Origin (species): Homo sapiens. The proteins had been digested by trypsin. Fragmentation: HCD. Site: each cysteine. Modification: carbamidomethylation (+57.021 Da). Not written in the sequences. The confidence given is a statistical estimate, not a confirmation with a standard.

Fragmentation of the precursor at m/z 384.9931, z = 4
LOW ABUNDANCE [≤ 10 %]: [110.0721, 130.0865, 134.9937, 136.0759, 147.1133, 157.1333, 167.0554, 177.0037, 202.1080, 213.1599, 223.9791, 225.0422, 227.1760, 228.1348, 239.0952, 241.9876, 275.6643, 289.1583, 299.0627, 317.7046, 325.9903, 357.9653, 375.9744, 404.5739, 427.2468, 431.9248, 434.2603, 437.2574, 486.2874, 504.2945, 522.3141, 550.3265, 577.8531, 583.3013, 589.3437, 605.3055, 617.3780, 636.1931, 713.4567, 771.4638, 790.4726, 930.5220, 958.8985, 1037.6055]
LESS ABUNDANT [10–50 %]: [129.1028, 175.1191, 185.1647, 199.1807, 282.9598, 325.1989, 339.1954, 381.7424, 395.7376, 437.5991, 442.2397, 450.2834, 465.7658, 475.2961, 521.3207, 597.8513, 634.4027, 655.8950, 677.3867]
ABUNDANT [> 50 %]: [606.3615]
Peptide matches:
- ILVGNRLHLAFKR [0.99]
PTMs: none | Elemental formula: C71H121N23O15 | Monoisotopic mass: 1535.9413 Da | Precursor error: +1.3 ppm
Peak identities:
175.1191	y1
450.2834	y3
521.3207	y4
634.4027	y5
317.7046	y5^2
771.4638	y6
577.8531	y9^2
606.3615	y10^2
404.5739	y10^3
655.8950	y11^2
437.5991	y11^3
475.2961	y12^3
227.1760	b2
504.2945	y4-NH3
617.3780	y5-NH3
434.2603	y7-NH3^2
597.8513	y10-NH3^2
199.1807	a2
185.1647	LV-CO internal
213.1599	LV internal
110.0721	imm(H)